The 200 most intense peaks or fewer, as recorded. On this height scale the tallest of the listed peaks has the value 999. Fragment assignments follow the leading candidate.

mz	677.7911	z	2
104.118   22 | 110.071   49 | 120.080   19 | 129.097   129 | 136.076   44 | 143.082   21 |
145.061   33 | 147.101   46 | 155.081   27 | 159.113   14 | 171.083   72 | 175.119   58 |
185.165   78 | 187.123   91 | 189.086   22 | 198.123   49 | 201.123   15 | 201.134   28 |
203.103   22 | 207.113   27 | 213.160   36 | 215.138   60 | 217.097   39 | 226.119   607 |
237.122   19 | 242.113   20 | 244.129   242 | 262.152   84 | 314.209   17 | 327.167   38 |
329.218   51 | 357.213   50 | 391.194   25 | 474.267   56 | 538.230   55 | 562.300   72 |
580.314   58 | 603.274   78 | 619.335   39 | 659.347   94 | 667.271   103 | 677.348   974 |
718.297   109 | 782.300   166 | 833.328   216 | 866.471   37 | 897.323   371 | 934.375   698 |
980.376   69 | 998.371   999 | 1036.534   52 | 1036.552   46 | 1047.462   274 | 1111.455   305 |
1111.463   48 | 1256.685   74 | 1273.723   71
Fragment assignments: 145.061 = b2; 175.119 = y1; 185.165 = internal VI-CO; 213.160 = internal VI; 215.138 = internal IT; 226.119 = b3-H2O; 244.129 = b3; 262.152 = y2; 314.209 = internal VIT; 329.218 = a4; 357.213 = b4; 391.194 = y3; 538.230 = y4; 603.274 = y5-CH4SO; 667.271 = y5; 718.297 = y6-CH4SO; 782.300 = y6; 833.328 = y7-CH4SO; 897.323 = y7; 934.375 = y8-CH4SO; 998.371 = y8; 1047.462 = y9-CH4SO; 1111.455 = y9
Best candidate: GSVITDDEM(+15.99)ESR (0.99)
PTMs: oxidation on M9
Formula: C52H87N15O25S
Theoretical neutral mass: 1353.5718 Da
Cleavages seen: 10 of 11
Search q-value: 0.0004
Measured neutral mass: 1353.568 Da
Order not shown by the fragments: G1-S2

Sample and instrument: Digestion: trypsin.